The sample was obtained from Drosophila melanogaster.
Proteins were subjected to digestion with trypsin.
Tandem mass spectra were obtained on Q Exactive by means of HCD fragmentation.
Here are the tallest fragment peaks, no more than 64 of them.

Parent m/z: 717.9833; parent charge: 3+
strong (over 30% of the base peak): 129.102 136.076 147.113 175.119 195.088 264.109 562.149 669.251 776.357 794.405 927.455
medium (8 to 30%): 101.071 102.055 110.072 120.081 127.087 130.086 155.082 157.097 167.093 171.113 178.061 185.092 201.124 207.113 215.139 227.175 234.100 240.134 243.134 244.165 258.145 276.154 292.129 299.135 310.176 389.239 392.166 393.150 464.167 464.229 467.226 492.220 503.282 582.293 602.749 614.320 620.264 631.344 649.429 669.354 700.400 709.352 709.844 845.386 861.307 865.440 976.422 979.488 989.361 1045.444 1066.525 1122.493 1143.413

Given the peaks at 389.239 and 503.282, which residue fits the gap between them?
The distance between the peaks is 114.043, which fits the residue mass of asparagine (N), 114.043.

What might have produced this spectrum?
EKDDEEDAGPSNAYQNLEK, 99%

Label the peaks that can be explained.
m/z 101.071: imm Q
m/z 102.055: a1
m/z 129.102: y1-H2O
m/z 130.086: y1-NH3
m/z 136.076: imm Y
m/z 147.113: y1
m/z 240.134: b2-H2O
m/z 258.145: b2
m/z 276.154: y2
m/z 299.135: int PSN
m/z 389.239: y3
m/z 503.282: y4
m/z 582.293: y10++
m/z 614.320: y5-NH3
m/z 631.344: y5
m/z 794.405: y6
m/z 861.307: b7
m/z 865.440: y7
m/z 979.488: y8
m/z 989.361: b9
m/z 1066.525: y9

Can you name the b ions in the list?
b2, b7 and b9.

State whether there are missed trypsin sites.
1 (after K2).